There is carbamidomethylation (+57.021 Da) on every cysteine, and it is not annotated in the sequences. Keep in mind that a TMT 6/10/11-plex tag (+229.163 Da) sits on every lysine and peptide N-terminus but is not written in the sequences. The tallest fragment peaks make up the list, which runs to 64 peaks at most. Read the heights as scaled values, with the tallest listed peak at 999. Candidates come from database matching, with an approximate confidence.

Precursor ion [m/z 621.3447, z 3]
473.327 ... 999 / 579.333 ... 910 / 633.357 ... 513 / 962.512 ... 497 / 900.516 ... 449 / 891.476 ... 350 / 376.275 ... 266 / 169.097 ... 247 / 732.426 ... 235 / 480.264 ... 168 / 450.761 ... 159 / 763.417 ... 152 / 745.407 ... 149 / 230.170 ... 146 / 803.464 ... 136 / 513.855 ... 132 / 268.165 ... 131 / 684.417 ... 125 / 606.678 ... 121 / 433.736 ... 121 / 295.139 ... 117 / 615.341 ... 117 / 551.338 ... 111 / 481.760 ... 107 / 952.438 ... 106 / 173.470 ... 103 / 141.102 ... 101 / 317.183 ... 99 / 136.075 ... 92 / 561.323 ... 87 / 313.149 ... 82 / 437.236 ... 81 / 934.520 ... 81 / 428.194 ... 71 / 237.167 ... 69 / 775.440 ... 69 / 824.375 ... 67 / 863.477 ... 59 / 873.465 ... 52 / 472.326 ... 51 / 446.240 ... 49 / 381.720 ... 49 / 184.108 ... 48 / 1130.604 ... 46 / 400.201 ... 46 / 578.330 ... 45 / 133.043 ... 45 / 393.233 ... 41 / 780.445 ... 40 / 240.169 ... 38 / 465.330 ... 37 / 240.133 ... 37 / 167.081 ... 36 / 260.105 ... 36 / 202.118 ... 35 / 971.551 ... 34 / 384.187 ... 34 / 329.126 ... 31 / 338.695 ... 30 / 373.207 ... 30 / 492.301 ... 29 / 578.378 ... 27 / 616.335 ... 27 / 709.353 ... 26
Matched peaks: y1 = 376.28 | y2 = 473.33 | y2++ = 237.17 | y3 = 633.36 | y3++ = 317.18 | y4 = 732.43 | y5 = 803.46 | y6 = 900.52 | y6++ = 450.76 | y7 = 971.55 | b1 = 393.23 | b2 = 480.26 | b3 = 579.33 | b5 = 763.42 | b6 = 891.48 | b7 = 962.51 | b9 = 1130.60 | y3-NH3 = 616.34 | b3-H2O = 561.32 | b5-H2O = 745.41 | b6-H2O = 873.47 | a3 = 551.34 | a6 = 863.48 | a7 = 934.52 | p-H2O+++ = 615.34 | int. AP-CO = 141.10 | int. AP = 169.10 | int. APA = 240.13 | int. VC = 260.11 | int. PAV = 268.17 | int. PSQ-H2O = 295.14 | int. PSQ = 313.15 | int. PSQA = 384.19 | int. PAVC = 428.19 | immonium C(cam) = 133.04 | immonium Y = 136.08 | intact tag = 230.17
Call: YSVPSQAPAVCPK 99%
Calculated mass: 1861.0174 Da; Precursor mass error: -2.7 ppm; Cleavages seen: 11 of 12; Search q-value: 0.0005; Neutral mass: 1861.012 Da; Order not shown by the fragments: P4-S5

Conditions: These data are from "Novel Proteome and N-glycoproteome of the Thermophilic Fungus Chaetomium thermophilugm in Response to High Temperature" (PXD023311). Sample source (organism): Thermochaetoides thermophila. Experimental condition: strain: CGMCC 3.17990; material: mycelium; medium: CCM medium; time: 3 days growth; temperature: 30, 50 and 55 °C mixed in one TMT set; fraction: 16. The digest was prepared with trypsin. Spectra were acquired by HCD fragmentation; the instrument was Q Exactive Plus.